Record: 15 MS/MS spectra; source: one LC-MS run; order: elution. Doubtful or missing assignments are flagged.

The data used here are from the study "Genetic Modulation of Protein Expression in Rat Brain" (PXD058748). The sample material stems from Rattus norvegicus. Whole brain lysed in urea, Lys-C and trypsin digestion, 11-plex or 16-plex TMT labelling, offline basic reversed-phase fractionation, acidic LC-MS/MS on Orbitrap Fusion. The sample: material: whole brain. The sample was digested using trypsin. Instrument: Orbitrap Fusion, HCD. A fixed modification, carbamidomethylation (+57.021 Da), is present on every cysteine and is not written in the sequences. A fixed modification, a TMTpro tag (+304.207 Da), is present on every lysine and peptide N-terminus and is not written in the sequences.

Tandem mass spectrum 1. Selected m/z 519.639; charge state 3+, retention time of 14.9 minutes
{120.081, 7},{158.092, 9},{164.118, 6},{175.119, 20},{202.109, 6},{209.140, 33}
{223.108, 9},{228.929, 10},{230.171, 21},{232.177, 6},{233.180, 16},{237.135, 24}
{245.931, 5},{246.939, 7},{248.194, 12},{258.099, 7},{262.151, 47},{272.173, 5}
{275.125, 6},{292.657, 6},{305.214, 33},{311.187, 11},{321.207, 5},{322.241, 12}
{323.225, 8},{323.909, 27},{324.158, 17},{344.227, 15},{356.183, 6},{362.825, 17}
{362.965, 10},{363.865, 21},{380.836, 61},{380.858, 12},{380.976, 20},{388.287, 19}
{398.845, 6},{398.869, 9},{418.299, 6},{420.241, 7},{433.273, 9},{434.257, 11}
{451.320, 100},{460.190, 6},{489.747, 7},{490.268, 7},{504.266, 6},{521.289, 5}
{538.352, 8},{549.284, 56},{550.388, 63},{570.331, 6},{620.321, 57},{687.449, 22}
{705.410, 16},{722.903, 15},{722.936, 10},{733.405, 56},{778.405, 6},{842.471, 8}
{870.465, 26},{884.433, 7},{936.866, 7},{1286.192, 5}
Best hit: EDALHHVK
Confidence: near certain, 99%
Modified residues: only the fixed ones | Formula: C57[13C]14H115N15[15N]4O19 | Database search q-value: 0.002 | Protein match: A-kinase anchor protein 13 (Akap13, F1M3G7)
Fragment assignments: whole tag 305.214 | y3²⁺ 344.227 | b1 434.257 | y1 451.320 | b6²⁺ 504.266 | a2 521.289 | b2 549.284 | y2 550.388 | b3 620.321 | y3 687.449 | a4 705.410 | b4 733.405 | a5 842.471 | b5 870.465

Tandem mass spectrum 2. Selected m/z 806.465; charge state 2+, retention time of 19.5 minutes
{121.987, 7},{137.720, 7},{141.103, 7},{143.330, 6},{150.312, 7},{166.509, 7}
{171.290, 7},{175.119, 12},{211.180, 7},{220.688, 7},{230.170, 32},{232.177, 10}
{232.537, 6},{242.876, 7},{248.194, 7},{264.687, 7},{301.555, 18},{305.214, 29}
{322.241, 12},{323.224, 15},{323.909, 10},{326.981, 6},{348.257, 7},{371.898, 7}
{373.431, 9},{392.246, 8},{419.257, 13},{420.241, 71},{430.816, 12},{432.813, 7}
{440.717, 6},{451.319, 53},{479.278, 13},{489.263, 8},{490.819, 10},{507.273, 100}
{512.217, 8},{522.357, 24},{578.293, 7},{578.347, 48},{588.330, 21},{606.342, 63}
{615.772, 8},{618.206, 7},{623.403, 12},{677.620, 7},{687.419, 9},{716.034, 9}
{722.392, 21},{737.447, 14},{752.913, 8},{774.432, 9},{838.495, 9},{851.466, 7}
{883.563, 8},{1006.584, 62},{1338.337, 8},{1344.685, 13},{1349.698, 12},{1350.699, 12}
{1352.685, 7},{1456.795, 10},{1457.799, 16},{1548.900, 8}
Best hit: DSVPATNTAK
Confidence: near certain, 99%
Modified residues: only the fixed ones | Formula: C57[13C]14H120N14[15N]4O23 | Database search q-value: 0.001 | Protein match: Unconventional myosin-Vb (Myo5b, P70569)
Fragment assignments: whole tag 305.214 | a1 392.246 | b1 420.241 | y1 451.319 | a2 479.278 | b2-H2O 489.263 | b2 507.273 | y2 522.357 | a3 578.347 | b3-H2O 588.330 | b3 606.342 | y3 623.403 | y4 737.447 | b5 774.432 | y5 838.495 | y7 1006.584

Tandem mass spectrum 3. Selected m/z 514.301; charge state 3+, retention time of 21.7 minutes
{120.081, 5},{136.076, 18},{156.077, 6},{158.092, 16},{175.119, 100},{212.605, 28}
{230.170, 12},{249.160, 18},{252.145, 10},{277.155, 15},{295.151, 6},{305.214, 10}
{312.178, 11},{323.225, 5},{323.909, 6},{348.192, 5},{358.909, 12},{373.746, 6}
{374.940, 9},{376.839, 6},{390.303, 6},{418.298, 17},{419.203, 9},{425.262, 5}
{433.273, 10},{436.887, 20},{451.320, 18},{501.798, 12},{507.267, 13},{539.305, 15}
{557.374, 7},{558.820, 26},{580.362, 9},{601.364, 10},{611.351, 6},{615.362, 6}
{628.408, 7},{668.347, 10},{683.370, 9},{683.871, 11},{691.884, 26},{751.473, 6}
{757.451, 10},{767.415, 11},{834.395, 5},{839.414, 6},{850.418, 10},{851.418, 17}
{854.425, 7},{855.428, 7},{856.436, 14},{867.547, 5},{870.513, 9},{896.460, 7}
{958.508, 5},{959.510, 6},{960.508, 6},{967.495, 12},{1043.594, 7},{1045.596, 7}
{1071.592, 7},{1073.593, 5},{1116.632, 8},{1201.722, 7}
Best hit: LRAEVENLHR
Confidence: near certain, 99%
Modified residues: only the fixed ones | Formula: C60[13C]7H114N20[15N]2O19 | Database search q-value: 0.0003 | Protein match: Myelin-oligodendrocyte glycoprotein (Mog, Q63345)
Fragment assignments: y1-NH3 158.092 | y1 175.119 | y2-NH3 295.151 | whole tag 305.214 | y2 312.178 | b3²⁺ 323.225 | a1 390.303 | b1 418.298 | y3 425.262 | b6²⁺ 501.798 | y4 539.305 | b2-NH3 557.374 | b7²⁺ 558.820 | b8²⁺ 615.362 | b3-NH3 628.408 | y5 668.347 | b4-NH3 757.451 | y6 767.415 | y7 896.460 | y8 967.495 | b7 1116.632

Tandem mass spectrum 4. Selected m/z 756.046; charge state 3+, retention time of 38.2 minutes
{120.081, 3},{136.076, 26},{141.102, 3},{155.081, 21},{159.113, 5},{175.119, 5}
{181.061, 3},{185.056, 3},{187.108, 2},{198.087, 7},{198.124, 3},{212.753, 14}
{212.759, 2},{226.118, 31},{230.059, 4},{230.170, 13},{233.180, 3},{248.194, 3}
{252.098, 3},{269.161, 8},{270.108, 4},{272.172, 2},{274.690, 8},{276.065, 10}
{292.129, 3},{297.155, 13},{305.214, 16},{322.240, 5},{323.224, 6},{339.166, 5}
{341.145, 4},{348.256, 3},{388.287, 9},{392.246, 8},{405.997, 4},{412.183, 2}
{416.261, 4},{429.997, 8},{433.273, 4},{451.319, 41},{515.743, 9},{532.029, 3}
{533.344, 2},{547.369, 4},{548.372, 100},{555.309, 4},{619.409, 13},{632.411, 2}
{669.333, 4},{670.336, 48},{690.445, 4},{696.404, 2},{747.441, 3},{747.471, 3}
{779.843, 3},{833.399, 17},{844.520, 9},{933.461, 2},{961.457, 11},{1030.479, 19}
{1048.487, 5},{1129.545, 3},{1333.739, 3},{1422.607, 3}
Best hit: SYDYQSVCDPGAAPK
Confidence: near certain, 99%
Modified residues: only the fixed ones | Formula: C87[13C]14H154N20[15N]4O32S | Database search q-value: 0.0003 | Protein match: Voltage-dependent calcium channel subunit alpha-2/delta-1 (Cacna2d1, P54290)
Fragment assignments: Y immonium 136.076 | internal-PG 155.081 | internal-SV-CO 159.113 | internal-SV 187.108 | internal-PGA 226.118 | internal-DPG 270.108 | y2²⁺ 274.690 | internal-CD 276.065 | internal-YQ 292.129 | internal-PGAA 297.155 | whole tag 305.214 | internal-DPGA 341.145 | b1 392.246 | y1 451.319 | y2 548.372 | b2 555.309 | y3 619.409 | b3 670.336 | y4 690.445 | y5 747.471 | b4 833.399 | y6 844.520 | a5 933.461 | b5 961.457 | b6-H2O 1030.479 | b6 1048.487 | b7-H2O 1129.545 | b9 1422.607

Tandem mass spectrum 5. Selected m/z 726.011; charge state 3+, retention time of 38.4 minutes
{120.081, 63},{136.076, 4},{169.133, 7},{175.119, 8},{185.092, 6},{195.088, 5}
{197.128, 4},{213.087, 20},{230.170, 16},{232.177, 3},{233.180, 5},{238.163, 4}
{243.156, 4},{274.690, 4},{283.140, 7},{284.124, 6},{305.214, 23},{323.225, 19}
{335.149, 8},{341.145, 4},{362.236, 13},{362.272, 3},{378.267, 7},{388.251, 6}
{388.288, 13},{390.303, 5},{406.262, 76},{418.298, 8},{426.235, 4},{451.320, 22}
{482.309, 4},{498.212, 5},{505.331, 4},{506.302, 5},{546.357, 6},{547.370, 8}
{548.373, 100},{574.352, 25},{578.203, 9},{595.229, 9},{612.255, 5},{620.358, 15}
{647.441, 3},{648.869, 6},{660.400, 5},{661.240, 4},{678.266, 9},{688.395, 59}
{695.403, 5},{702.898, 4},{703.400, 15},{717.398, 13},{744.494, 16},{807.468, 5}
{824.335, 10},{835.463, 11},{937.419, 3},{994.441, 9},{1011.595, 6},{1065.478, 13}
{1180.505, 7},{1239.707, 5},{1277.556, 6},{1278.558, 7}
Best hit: TPANFPDAGLEM[+15.9949]NYCR
Confidence: near certain, 99%
Modified residues: oxidation on M12 | Formula: C87[13C]7H143N23[15N]2O30S2 | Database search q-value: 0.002 | Protein match: Plasminogen (Plg, Q01177)
Fragment assignments: F immonium 120.081 | Y immonium 136.076 | y1 175.119 | internal-PAN 283.140 | internal-PDA 284.124 | whole tag 305.214 | y2 335.149 | internal-PDAG 341.145 | a1 378.267 | b1 406.262 | y3 498.212 | a3 546.357 | b3 574.352 | y4-NH3 595.229 | y4 612.255 | a4 660.400 | b4 688.395 | a5 807.468 | y6-CH4SO 824.335 | b5 835.463 | y7-CH4SO 937.419 | y8-CH4SO 994.441 | y9-CH4SO 1065.478 | y10-CH4SO 1180.505 | y11-CH4SO 1277.556 | y11-CH4SO iso1 1278.558

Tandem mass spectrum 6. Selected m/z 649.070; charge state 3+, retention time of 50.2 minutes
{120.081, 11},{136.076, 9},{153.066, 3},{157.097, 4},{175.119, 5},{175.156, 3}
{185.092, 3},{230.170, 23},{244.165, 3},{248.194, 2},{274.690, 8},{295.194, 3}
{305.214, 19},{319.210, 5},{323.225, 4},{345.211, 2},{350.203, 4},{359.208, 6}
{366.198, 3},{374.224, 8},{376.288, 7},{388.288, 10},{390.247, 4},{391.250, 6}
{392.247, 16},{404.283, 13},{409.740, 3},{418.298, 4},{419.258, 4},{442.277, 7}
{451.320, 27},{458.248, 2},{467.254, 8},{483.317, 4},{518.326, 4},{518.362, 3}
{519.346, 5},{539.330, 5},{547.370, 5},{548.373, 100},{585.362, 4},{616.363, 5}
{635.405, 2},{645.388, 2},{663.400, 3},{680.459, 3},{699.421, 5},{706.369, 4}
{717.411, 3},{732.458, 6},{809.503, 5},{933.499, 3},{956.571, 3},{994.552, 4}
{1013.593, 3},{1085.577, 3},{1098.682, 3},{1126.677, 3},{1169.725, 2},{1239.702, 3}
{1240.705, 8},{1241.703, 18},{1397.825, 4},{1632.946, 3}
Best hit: VKEFGIDPK
Confidence: near certain, 99%
Modified residues: only the fixed ones | Formula: C72[13C]21H152N14[15N]6O23 | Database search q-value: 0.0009 | Protein match: Glucose-6-phosphate isomerase (Gpi, Q6P6V0)
Fragment assignments: F immonium 120.081 | y2²⁺ 274.690 | whole tag 305.214 | a1 376.288 | b1 404.283 | y1 451.320 | b3²⁺ 483.317 | y2 548.373 | b5²⁺ 585.362 | y3-H2O 645.388 | y3 663.400 | b7²⁺ 699.421 | b5 1169.725 | b7 1397.825

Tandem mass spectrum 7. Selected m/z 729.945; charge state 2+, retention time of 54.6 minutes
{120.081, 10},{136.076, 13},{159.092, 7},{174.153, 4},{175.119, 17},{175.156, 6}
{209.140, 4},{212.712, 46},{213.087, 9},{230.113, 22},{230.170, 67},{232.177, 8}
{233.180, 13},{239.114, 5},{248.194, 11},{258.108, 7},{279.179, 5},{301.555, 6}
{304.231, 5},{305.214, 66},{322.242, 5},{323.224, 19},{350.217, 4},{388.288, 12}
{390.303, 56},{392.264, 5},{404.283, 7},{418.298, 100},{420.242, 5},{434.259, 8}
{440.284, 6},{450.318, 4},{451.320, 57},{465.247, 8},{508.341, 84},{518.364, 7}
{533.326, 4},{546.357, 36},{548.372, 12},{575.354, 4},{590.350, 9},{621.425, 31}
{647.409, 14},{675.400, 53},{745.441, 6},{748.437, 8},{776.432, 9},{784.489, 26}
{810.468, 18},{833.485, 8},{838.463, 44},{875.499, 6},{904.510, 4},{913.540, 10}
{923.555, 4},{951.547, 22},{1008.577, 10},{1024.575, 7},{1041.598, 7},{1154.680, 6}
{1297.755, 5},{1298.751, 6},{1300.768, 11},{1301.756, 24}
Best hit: LQEYLGK
Confidence: very likely, 85%
Modified residues: only the fixed ones | Formula: C55[13C]14H113N11[15N]4O18 | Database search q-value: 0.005
Fragment assignments: Y immonium 136.076 | internal-QE-CO 230.113 | internal-QE 258.108 | whole tag 305.214 | a1 390.303 | b1 418.298 | y1 451.320 | y2 508.341 | a2 518.364 | b2 546.357 | y3 621.425 | a3 647.409 | b3 675.400 | y4 784.489 | a4 810.468 | b4 838.463 | y5 913.540 | a5 923.555 | b5 951.547 | b6 1008.577 | y6 1041.598

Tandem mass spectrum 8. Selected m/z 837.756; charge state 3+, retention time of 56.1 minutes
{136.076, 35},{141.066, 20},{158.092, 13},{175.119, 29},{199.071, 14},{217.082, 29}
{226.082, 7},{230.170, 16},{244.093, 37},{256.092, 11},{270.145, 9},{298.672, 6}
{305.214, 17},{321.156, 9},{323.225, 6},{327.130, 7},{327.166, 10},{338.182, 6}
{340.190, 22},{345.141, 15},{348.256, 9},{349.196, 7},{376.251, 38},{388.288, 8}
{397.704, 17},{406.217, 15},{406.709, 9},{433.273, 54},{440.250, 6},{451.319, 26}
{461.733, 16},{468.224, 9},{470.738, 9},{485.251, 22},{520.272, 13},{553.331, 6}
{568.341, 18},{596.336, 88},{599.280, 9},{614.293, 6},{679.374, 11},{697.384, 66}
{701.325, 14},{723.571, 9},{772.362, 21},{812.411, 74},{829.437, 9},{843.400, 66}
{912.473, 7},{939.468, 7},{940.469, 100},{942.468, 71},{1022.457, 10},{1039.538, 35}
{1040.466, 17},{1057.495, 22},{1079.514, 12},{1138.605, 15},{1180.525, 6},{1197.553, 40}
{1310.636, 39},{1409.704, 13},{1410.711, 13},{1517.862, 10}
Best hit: SFGTDFVILEDSICYERR
Confidence: toss-up, 60%
Fragment assignments: Y immonium 136.076 | y1-NH3 158.092 | y1 175.119 | whole tag 305.214 | a3 568.341 | b3 596.336 | b4-H2O 679.374 | b4 697.384 | b5 812.411
Likely co-fragmented peptide: AGYTDQVVIGM[+15.9949]DVAASEFYR, 3+, precursor 838.09. Ions: y2 338.182 | b2 433.273 | y3 485.251 | y4 614.293 | y5 701.325 | y6 772.362 | y7 843.400 | b6 940.469 | y8 942.468 | b7 1039.538 | y9 1057.495 | b8 1138.605

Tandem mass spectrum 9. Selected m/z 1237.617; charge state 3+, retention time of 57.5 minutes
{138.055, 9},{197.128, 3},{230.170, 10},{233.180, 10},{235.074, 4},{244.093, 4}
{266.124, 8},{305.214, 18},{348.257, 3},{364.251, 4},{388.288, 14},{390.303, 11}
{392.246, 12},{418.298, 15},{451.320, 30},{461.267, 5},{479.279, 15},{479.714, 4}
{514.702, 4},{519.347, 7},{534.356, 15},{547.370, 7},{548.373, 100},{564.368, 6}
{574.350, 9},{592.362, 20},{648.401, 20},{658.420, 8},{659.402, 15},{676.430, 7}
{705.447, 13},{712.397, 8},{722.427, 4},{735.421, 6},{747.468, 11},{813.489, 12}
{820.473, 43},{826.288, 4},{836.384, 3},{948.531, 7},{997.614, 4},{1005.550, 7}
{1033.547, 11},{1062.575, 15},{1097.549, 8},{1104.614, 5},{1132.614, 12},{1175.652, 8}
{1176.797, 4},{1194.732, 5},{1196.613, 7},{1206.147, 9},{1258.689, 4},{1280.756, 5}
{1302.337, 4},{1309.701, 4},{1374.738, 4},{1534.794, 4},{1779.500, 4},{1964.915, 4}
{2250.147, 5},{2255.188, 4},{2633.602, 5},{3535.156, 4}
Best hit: LTESM[+15.9949]TNVLEGDSM[+15.9949]DQDVESPVAIHQPK
Confidence: very likely, 90%
Modified residues: oxidation on M5 and oxidation on M14 | Formula: C144[13C]14H258N36[15N]4O57S2 | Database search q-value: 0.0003
Fragment assignments: whole tag 305.214 | a1 390.303 | b1 418.298 | y1 451.320 | b2 519.347 | y2 548.373 | y3-H2O 658.420 | y3-NH3 659.402 | y3 676.430 | b4 735.421 | y4 813.489 | y6 997.614 | b7-CH4SO 1033.547 | b7 1097.549 | b8-CH4SO 1132.614 | b8 1196.613 | y9 1280.756 | b9 1309.701 | b10-CH4SO 1374.738

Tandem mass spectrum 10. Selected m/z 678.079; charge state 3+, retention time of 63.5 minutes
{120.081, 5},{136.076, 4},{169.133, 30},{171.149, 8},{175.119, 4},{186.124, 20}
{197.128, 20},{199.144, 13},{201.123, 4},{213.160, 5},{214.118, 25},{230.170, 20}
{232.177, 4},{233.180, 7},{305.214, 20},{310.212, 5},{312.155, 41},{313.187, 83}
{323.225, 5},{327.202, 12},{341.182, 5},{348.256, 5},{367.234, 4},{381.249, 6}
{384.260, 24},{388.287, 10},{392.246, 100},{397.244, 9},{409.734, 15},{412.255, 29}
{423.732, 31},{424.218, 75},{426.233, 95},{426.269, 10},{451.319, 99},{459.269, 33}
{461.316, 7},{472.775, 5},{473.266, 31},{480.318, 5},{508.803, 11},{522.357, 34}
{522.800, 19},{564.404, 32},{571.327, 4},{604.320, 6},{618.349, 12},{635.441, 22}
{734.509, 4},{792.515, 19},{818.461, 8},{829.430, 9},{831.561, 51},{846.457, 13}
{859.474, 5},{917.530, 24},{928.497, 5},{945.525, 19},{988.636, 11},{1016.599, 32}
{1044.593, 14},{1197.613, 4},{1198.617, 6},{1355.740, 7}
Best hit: RCPGAVVPVDLLK
Confidence: near certain, 99%
Modified residues: only the fixed ones | Formula: C79[13C]14H160N20[15N]4O23S | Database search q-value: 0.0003 | Protein match: Family with sequence similarity 120 member C (Fam120c, A0A8I6A052)
Fragment assignments: whole tag 305.214 | internal-PVD 312.155 | internal-GAVV 327.202 | internal-AVVP 367.234 | b5²⁺ 423.732 | y1 451.319 | b1 461.316 | b6²⁺ 473.266 | b7²⁺ 522.800 | y2 564.404 | b8²⁺ 571.327 | b2-NH3 604.320 | y4 792.515 | a5 818.461 | b5-NH3 829.430 | b5 846.457 | a6 917.530 | b6-NH3 928.497 | b6 945.525 | y6 988.636 | a7 1016.599 | b7 1044.593 | b10 1355.740

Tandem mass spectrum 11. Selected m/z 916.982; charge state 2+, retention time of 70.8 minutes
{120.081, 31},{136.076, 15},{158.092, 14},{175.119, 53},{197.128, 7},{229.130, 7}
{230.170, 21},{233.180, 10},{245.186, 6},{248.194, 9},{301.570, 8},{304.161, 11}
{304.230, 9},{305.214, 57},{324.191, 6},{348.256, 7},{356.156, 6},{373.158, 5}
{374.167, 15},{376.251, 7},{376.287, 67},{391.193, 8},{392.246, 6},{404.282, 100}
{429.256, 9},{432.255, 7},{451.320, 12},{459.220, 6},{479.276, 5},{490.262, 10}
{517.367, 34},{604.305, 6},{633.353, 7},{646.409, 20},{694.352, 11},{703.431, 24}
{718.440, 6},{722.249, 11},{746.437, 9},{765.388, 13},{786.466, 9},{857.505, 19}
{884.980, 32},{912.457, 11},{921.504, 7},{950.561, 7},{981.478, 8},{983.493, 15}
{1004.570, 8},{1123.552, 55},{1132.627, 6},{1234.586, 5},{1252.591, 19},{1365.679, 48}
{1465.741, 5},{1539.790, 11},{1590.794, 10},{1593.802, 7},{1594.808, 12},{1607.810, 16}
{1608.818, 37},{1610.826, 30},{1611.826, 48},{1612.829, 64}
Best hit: VLEGM[+15.9949]AFAGFVSER
Confidence: near certain, 99%
Modified residues: oxidation on M5 | Formula: C76[13C]7H130N18[15N]2O24S | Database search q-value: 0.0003 | Protein match: SET binding factor 1 (Sbf1, M0RAP5)
Fragment assignments: F immonium 120.081 | y1-NH3 158.092 | y1 175.119 | y2 304.161 | whole tag 305.214 | y3-NH3 374.167 | a1 376.287 | y3 391.193 | b1 404.282 | y4 490.262 | b2 517.367 | b3 646.409 | y6 694.352 | b4 703.431 | y7 765.388 | b5-CH4SO 786.466 | b6-CH4SO 857.505 | p-CH4SO²⁺ 884.980 | y8 912.457 | b6 921.504 | y9 983.493 | b7-CH4SO 1004.570 | y11-CH4SO 1123.552 | b9-CH4SO 1132.627 | y12-CH4SO 1252.591 | y13-CH4SO 1365.679

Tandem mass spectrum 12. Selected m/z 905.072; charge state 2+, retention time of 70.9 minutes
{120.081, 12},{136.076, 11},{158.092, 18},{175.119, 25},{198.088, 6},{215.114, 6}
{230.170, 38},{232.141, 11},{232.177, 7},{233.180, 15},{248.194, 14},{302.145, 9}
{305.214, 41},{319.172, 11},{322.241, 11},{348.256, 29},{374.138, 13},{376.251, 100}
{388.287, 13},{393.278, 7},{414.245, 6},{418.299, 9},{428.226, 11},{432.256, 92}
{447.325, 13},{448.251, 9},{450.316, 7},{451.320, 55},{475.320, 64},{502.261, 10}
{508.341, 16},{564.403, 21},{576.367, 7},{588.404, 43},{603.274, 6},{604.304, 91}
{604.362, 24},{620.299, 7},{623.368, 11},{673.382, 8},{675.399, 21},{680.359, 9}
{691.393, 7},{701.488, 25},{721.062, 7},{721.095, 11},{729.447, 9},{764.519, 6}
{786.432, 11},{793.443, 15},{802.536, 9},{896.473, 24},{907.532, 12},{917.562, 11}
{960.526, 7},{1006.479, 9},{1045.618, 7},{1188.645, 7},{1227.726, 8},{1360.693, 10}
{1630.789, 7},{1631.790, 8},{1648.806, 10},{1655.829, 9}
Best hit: AVLITDQSILK
Confidence: near certain, 99%
Modified residues: only the fixed ones | Formula: C70[13C]14H147N15[15N]4O23 | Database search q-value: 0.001 | Protein match: Rab proteins geranylgeranyltransferase component A (Chml, A0A8I6AAJ7)
Fragment assignments: whole tag 305.214 | a1 348.256 | b1 376.251 | a2 447.325 | y1 451.320 | b2 475.320 | y2 564.403 | b3 588.404 | b4 701.488 | y4 764.519 | b5 802.536 | b6 917.562 | b7 1045.618 | b9-H2O 1227.726

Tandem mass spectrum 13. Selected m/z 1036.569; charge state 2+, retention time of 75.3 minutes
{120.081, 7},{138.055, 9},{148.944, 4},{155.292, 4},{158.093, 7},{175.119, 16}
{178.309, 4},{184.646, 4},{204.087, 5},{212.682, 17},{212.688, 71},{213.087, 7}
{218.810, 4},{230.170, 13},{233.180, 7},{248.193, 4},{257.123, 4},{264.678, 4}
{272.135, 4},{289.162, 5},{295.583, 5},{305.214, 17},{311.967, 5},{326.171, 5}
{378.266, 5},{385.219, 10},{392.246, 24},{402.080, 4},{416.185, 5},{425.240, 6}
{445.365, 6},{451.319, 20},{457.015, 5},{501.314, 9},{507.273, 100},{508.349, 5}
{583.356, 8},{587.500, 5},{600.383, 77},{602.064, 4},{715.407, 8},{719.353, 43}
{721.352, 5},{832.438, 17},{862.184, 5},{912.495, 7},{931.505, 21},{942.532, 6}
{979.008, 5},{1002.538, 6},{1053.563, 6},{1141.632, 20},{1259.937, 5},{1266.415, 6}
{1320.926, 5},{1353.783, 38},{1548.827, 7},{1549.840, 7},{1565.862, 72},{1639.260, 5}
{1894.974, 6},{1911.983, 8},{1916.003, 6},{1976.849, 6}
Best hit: SDPDLVAQNIDVVLNR
Confidence: near certain, 99%
Modified residues: only the fixed ones | Formula: C83[13C]7H151N23[15N]2O30 | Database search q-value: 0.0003
Fragment assignments: y1-NH3 158.093 | y1 175.119 | internal-DP 213.087 | y2-NH3 272.135 | y2 289.162 | whole tag 305.214 | internal-PDL 326.171 | y3-NH3 385.219 | b1 392.246 | internal-PDLV 425.240 | y4 501.314 | b2 507.273 | y5-NH3 583.356 | y5 600.383 | y6 715.407 | b4 719.353 | b5 832.438 | b6 931.505 | y8 942.532 | b7 1002.538 | y9-NH3 1053.563 | y10 1141.632 | y12 1353.783 | y14-NH3 1548.827 | y14-NH3 iso1 1549.840 | y14 1565.862

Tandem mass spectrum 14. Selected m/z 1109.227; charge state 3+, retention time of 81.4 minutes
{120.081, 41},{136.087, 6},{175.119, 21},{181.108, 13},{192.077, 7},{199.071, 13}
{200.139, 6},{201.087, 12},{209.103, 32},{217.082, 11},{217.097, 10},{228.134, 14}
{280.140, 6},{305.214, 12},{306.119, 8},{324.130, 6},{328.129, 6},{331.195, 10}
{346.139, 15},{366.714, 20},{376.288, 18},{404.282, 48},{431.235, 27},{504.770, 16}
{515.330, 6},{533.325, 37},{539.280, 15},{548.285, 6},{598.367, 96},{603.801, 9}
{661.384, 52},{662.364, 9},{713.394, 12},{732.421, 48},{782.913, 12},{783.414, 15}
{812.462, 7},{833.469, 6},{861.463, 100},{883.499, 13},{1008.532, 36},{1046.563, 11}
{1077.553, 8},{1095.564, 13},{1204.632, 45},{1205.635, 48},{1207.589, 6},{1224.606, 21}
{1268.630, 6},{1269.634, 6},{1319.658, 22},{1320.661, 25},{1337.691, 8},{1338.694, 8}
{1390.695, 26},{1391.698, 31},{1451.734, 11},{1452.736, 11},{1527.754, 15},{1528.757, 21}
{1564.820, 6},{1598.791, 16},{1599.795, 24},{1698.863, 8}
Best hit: VEQAEFSELNLVAHADGTYAVDM[+15.9949]QVLR
Confidence: near certain, 99%
Modified residues: oxidation on M23 | Formula: C139[13C]7H230N36[15N]2O48S | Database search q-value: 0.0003 | Protein match: Synapsin-2 (Syn2, Q63537)
Fragment assignments: F immonium 120.081 | y1 175.119 | internal-AH-CO 181.108 | internal-SE-H2O 199.071 | internal-LN-CO 200.139 | internal-AE 201.087 | internal-AH 209.103 | internal-SE 217.082 | internal-LN 228.134 | internal-AHA 280.140 | whole tag 305.214 | internal-HAD 324.130 | a1 376.288 | b1 404.282 | y4 515.330 | b2 533.325 | y5-CH4SO 598.367 | b3 661.384 | y5 662.364 | y6-CH4SO 713.394 | b4 732.421 | y7-CH4SO 812.462 | a5 833.469 | b5 861.463 | y8-CH4SO 883.499 | b6 1008.532 | y9-CH4SO 1046.563 | b7-H2O 1077.553 | b7 1095.564 | y11-CH4SO 1204.632 | y11-CH4SO iso1 1205.635 | b8-NH3 1207.589 | b8 1224.606 | y11 1268.630 | y11 iso1 1269.634 | y12-CH4SO 1319.658 | b9-NH3 1320.661 | b9 1337.691 | b9 iso1 1338.694 | y13-CH4SO 1390.695 | y13-CH4SO iso1 1391.698 | b10 1451.734 | b10 iso1 1452.736 | y14-CH4SO 1527.754 | y14-CH4SO iso1 1528.757 | b11 1564.820 | y15-CH4SO 1598.791 | y15-CH4SO iso1 1599.795

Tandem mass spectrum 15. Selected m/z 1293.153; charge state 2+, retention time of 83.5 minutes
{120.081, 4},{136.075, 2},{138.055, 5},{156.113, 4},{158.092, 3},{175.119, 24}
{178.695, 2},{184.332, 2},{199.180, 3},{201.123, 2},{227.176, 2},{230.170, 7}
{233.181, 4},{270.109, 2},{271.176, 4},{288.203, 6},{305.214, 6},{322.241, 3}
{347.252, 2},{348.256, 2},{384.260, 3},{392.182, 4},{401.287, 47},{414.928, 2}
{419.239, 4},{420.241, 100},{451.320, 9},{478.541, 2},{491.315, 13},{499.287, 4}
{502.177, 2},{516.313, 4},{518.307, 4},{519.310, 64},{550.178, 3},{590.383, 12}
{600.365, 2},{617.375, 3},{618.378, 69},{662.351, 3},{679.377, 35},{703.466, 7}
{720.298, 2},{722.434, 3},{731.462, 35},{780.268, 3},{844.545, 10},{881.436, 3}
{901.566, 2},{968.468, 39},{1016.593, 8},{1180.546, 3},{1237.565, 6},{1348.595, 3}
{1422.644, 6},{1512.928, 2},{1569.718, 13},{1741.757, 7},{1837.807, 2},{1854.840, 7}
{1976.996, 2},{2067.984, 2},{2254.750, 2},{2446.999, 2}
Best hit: DVVILGDFGQGPDSSDYDILR
Confidence: near certain, 99%
Modified residues: only the fixed ones | Formula: C108[13C]7H178N26[15N]2O39 | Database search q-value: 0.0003 | Protein match: Endonuclease/exonuclease/phosphatase family domain-containing protein 1 (Eepd1, Q5XI74)
Fragment assignments: F immonium 120.081 | Y immonium 136.075 | y1-NH3 158.092 | y1 175.119 | internal-IL-CO 199.180 | internal-IL 227.176 | internal-GPD 270.109 | y2-NH3 271.176 | y2 288.203 | whole tag 305.214 | y3-NH3 384.260 | internal-YDI 392.182 | y3 401.287 | b1 420.241 | a2 491.315 | y4-NH3 499.287 | internal-PDSSD 502.177 | y4 516.313 | b2 519.310 | a3 590.383 | b3-H2O 600.365 | b3 618.378 | y5-NH3 662.351 | y5 679.377 | a4 703.466 | b4 731.462 | b5 844.545 | y7 881.436 | b6 901.566 | y8 968.468 | b7 1016.593 | y10 1180.546 | y11 1237.565 | y12-NH3 1348.595 | y13 1422.644 | y14 1569.718 | y16 1741.757 | y17-NH3 1837.807 | y17 1854.840